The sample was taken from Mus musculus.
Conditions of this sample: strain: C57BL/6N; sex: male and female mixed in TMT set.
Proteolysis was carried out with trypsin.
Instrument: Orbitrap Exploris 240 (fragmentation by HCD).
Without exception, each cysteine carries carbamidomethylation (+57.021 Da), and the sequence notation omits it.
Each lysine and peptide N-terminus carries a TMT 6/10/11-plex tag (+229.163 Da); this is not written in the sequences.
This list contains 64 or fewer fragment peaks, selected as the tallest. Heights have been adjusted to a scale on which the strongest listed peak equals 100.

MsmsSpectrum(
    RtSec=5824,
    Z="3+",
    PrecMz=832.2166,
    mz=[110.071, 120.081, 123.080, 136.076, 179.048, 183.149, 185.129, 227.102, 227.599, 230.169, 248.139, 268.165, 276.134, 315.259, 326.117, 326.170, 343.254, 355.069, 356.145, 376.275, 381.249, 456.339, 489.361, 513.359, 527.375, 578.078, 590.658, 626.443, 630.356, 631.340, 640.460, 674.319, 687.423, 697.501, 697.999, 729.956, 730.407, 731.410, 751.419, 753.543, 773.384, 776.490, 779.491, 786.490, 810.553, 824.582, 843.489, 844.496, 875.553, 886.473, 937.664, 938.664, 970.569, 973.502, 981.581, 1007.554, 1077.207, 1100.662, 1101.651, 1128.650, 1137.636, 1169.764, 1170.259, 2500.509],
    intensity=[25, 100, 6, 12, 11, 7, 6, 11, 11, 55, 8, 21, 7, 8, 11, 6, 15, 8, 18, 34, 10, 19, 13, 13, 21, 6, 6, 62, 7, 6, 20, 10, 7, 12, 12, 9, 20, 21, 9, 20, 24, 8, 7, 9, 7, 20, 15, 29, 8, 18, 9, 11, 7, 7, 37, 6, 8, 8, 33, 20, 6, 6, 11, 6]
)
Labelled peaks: 376.275 is y1, 489.361 is y2, 776.490 is y4, 875.553 is y5, 1101.651 is y7, 729.956 is y8^2, 779.491 is y9^2, 343.254 is b1, 456.339 is b2, 527.375 is b3, 640.460 is b4, 753.543 is b5, 824.582 is b6, 937.664 is b7, 697.501 is b9^2, 810.553 is b11^2, 315.259 is a1, 326.170 is int PEV, 230.169 is intact tag, 697.999 is b9^2+i
Leading candidate: LLALLALVKPEVWTLK, firm
Theoretical neutral mass: 2493.6271 Da
Cleavages seen: 13 of 15
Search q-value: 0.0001
Protein's organism: Mus musculus
Measured neutral mass: 2493.628 Da